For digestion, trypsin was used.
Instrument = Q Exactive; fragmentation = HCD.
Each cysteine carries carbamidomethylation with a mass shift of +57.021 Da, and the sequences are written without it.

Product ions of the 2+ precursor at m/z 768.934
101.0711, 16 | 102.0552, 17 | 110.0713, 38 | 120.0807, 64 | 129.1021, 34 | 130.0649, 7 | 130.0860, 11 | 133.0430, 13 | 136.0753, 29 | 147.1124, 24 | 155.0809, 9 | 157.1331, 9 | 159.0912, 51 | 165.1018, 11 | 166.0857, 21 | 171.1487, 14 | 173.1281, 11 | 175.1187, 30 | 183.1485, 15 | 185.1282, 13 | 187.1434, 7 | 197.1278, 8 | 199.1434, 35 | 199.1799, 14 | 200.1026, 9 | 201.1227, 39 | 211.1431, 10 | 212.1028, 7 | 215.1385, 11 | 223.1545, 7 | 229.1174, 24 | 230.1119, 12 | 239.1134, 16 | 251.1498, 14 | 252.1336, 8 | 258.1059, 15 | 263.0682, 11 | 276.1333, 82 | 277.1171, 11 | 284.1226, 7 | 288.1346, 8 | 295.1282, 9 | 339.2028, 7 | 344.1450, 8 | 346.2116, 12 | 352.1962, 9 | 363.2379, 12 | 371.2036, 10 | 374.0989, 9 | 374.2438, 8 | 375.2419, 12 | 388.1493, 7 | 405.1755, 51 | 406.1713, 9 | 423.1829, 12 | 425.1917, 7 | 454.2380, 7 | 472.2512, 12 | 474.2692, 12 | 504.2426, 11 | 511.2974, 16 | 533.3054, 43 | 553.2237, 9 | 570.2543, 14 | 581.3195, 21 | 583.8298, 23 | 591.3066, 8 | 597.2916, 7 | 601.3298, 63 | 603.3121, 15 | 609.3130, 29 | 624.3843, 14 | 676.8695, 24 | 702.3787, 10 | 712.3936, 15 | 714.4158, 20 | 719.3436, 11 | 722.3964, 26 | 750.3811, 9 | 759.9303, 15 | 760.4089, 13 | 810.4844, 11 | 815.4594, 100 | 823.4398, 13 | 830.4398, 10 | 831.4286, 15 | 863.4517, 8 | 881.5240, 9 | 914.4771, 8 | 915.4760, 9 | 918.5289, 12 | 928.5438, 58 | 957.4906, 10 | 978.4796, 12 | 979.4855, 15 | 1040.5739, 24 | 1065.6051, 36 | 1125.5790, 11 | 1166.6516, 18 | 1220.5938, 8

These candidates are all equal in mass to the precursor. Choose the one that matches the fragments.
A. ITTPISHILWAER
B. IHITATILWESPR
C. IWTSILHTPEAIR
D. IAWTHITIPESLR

D

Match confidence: very strong, 99%
Annotated peaks:
* 815.46 = y7
* 601.33 = y5
* 928.54 = y8
* 159.09 = W immonium
* 533.31 = y9++
* 110.07 = H immonium
* 1065.61 = y9
* 175.12 = y1
* 609.31 = b5
* 722.40 = b6
* 676.87 = y11++
* 583.83 = y10++
* 581.32 = a5
* 714.42 = y6
* 1166.65 = y10
* 102.06 = E immonium
* 759.93 = parent-H2O++
* 712.39 = y12++
* 185.13 = b2
* 760.41 = parent-NH3++
* 823.44 = b7
* 472.25 = b4
* 371.20 = b3
* 352.20 = internal THI
* 157.13 = a2
* 591.31 = b5-H2O
* 425.19 = internal WTH